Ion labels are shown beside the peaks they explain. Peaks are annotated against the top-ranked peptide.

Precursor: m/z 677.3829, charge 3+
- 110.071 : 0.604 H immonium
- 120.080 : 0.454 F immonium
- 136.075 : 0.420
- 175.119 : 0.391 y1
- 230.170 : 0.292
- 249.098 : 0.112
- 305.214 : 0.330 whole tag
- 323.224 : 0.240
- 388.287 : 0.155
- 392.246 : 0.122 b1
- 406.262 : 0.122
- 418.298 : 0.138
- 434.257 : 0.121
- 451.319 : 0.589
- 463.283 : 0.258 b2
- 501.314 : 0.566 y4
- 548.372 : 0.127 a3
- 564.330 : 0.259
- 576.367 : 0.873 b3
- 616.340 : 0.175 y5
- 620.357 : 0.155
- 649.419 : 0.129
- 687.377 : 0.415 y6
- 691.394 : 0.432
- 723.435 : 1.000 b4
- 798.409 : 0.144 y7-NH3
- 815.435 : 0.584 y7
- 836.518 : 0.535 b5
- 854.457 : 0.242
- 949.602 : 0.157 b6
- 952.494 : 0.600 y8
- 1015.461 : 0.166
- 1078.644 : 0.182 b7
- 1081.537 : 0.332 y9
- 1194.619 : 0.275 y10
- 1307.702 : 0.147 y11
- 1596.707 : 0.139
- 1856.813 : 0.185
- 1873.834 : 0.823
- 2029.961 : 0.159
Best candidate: [+304.2071]-SALFLLEHQADINVR (prob. 0.99)
PTMs: a TMTpro tag on the N-terminus | Chemical formula: C85[13C]7H149N23[15N]2O26 | Calculated monoisotopic mass: 2029.1281 Da | Precursor mass error: -0.6 ppm | Matched intensity: 63% | Bond coverage: 12 of 14 | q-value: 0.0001 | Observed mass: 2029.127 Da | Order not fixed by the main ion series: I12-V14

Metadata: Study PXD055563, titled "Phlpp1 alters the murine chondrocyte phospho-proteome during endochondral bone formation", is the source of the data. Origin (species): Mus musculus. The sample: material: chondrocytes; extract: total protein (unenriched); fraction: 11. Digested with trypsin. Spectra were acquired on Orbitrap Fusion Lumos.